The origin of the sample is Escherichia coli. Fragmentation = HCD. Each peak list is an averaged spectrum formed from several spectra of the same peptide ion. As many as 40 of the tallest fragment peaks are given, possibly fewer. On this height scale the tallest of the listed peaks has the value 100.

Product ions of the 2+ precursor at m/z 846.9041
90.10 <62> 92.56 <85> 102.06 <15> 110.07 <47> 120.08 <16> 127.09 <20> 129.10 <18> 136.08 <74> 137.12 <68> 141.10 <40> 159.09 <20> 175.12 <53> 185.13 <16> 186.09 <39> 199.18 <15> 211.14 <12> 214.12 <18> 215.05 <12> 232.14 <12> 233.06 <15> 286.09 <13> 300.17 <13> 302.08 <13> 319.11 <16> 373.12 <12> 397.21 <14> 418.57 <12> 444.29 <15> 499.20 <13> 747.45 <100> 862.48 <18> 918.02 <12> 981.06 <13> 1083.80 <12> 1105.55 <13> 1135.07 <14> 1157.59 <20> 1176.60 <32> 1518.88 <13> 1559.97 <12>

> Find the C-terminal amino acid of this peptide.
That is arginine (R).

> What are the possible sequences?
ECANVAENN[Deamidated]GFVLVGR [secure, 99%]

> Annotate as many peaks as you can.
102.06	a1
120.08	imm(F)
175.12	y1
215.05	b2-H2O
232.14	y2
233.06	b2
286.09	b3-H2O
444.29	y4
499.20	b5-H2O
747.45	y7
862.48	y8
1105.55	y10
1176.60	y11